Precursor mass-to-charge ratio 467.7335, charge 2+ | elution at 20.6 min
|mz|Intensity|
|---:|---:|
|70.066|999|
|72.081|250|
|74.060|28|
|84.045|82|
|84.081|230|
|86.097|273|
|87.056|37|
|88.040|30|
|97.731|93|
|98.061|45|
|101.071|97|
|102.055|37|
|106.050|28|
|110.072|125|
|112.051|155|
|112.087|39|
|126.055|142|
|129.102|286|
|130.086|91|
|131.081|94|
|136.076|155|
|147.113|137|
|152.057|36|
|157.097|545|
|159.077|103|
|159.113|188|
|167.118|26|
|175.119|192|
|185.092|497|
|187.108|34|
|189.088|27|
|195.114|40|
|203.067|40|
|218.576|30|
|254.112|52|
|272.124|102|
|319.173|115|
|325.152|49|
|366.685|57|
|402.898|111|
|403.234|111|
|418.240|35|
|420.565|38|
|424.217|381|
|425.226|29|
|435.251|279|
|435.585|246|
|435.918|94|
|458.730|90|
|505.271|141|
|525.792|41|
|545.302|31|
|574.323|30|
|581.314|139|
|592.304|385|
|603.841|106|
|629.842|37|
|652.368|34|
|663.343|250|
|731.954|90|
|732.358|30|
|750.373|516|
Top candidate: SPSASSVGSR
How sure: high
Modifications: none
Theoretical neutral mass: 933.4516 Da
Mass error: +0.9 ppm
Share of listed intensity explained: 58%
Bonds covered: 8 of 9
From protein: Transcription intermediary factor 1-alpha (TRIM24, O15164)
Location: 685-694
Protein's organism: Homo sapiens
Observed mass: 933.452 Da
Ion assignments:
y1 175.119
y3 319.173
y4 418.240
y5 505.271
y6 592.304
y7 663.343
y8 750.373
y9++ 424.217
b2 185.092
b3 272.124
y8-H2O 732.358
y8-H2O++ 366.685
b3-H2O 254.112
b4-H2O 325.152
a2 157.097
precursor-H2O++ 458.730
internal SA-CO 131.081
internal SA 159.077
internal SV-CO 159.113
internal SV 187.108
immonium P 70.066
immonium V 72.081
immonium R-NH3 112.087

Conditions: The origin of the sample is Homo sapiens. The sample: strain: M9-ENL1; material: cell lysate; extract: neutravidin pull-down with biotinylated micheliolide probe. Enzyme: trypsin. MS2 spectra: HCD, acquired on Q Exactive Plus.